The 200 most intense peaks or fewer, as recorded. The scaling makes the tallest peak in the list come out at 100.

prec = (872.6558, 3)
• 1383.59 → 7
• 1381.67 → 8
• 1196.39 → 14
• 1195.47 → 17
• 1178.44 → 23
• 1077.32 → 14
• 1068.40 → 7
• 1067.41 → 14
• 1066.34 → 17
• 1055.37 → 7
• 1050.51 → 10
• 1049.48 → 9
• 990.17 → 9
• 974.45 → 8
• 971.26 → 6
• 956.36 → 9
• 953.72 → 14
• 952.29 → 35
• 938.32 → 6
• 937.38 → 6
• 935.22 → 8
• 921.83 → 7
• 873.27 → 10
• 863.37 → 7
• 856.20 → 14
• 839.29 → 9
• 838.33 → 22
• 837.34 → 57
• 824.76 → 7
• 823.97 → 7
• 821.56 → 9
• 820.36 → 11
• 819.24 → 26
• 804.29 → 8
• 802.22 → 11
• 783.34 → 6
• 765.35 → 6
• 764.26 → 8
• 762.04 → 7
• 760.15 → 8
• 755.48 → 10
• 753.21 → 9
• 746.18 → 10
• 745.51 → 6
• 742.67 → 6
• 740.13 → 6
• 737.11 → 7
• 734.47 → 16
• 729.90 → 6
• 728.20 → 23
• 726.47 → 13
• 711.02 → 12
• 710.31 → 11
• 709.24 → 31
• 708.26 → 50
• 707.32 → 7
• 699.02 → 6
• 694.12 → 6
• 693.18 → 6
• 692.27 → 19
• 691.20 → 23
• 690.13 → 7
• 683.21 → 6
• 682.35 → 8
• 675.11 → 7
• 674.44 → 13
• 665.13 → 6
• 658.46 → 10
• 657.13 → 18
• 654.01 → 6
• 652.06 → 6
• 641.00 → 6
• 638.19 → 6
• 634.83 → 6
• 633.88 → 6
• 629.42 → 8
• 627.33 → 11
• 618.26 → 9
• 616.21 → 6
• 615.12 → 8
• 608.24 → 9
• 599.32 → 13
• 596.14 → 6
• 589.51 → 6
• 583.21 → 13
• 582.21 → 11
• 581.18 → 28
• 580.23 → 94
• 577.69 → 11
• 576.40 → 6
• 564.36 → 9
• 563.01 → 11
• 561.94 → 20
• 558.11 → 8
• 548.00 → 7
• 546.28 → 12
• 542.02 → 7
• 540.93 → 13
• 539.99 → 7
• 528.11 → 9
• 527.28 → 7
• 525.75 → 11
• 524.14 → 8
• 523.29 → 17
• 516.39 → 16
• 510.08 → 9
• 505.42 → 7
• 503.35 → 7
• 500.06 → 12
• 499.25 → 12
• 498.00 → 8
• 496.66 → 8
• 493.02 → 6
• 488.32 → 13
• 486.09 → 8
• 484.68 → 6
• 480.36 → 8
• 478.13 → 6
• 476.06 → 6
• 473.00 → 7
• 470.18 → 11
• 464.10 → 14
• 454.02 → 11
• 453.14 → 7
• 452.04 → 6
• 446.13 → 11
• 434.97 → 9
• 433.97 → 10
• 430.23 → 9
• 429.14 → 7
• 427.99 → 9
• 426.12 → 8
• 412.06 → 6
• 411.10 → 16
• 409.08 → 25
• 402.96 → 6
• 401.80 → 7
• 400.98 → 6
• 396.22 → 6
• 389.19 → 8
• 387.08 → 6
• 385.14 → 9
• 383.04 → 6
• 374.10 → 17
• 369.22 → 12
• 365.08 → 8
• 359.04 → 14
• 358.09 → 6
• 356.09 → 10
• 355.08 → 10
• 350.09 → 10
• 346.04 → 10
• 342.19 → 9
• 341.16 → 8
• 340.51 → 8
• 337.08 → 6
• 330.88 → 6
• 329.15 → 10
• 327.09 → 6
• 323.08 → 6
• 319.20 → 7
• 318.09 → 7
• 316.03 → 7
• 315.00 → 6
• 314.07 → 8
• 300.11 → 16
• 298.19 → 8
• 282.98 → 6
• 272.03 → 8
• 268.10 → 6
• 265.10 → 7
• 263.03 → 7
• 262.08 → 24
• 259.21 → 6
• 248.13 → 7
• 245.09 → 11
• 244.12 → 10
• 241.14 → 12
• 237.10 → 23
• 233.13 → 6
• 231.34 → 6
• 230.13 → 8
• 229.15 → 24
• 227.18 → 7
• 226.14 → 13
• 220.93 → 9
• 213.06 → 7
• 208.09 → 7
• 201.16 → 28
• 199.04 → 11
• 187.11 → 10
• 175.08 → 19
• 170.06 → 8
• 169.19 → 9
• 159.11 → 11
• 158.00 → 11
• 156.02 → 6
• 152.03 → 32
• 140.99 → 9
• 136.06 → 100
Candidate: VEEDS(+79.97)DSETYGEENDEQGNFSR
P(correct): 0.65
Could also be: VEEDSDSET(+79.97)YGEENDEQGNFSR, probability 0.15; VEEDSDS(+79.97)ETYGEENDEQGNFSR, probability 0.15
Same sequence; the site is what is uncertain.
Source protein: Cell death regulator Aven (Aven, Q9D9K3)
Location: 78-99
Protein's organism: Mus musculus
Measured neutral mass: 2614.946 Da
Assignments for the first candidate: 136.06 is immonium Y, 158.00 is y1-NH3, 175.08 is y1, 229.15 is b2, 244.12 is y2-H2O, 245.09 is y2-NH3, 262.08 is y2, 358.09 is b3, 409.08 is y3, 523.29 is y4, 524.14 is y4 isotope, 580.23 is y5, 581.18 is y5 isotope, 708.26 is y6, 737.11 is b6-H2O, 837.34 is y7, 838.33 is y7 isotope, 952.29 is y8, 971.26 is b8, 1066.34 is y9, 1067.41 is y9 isotope, 1195.47 is y10, 1196.39 is y10 isotope

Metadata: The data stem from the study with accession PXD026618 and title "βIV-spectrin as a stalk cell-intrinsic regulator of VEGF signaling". Source species: Mus musculus. Sample conditions: material: endothelial cells; extract: phosphopeptide enrichment, TiO2. Spectra were acquired on Orbitrap Fusion Lumos. Low-resolution MS/MS; allow 0.5 m/z on fragment masses.